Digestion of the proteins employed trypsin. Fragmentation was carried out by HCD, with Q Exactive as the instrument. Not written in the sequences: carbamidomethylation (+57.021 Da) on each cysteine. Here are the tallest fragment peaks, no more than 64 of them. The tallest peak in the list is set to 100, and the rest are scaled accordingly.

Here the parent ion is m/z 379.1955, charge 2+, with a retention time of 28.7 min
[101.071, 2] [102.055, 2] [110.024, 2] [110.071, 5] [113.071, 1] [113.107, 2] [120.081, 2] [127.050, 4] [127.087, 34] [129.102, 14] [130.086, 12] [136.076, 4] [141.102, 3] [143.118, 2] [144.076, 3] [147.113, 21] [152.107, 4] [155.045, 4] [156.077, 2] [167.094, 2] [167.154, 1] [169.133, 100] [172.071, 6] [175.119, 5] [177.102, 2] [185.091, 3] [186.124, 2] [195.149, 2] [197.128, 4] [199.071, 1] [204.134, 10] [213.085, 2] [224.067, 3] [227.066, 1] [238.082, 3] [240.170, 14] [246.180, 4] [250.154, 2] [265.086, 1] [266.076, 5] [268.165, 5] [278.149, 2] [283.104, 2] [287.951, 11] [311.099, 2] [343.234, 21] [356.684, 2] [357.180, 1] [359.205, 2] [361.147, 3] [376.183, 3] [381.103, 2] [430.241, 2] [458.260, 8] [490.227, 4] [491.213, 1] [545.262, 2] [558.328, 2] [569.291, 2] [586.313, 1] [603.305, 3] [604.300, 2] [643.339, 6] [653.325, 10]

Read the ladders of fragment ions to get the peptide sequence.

Precursor record: m/z 379.1955 | charge 2+ | neutral mass 756.376 Da.

y ions read from the C-terminal end; the starting point is water plus a proton (19.018):
y1 147.113: +128.095 = K
y2 246.180: +99.067 = V
y3 343.234: +97.054 = P
y4 458.260: +115.026 = D
y5 586.313: +128.053 = Q
y6 643.339: +57.026 = G
Last y -> MH+ (whole peptide): 114.04 = N

NGQDPVK is the matched peptide, and its calculated mass is 756.377 Da.

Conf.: 0.99
Annotation: 101.07 is imm Q, 129.10 is y1-H2O, 130.09 is y1-NH3, 144.08 is a2, 147.11 is y1, 155.05 is b2-NH3, 172.07 is b2, 246.18 is y2, 283.10 is b3-NH3, 343.23 is y3, 458.26 is y4, 569.29 is y5-NH3, 586.31 is y5, 643.34 is y6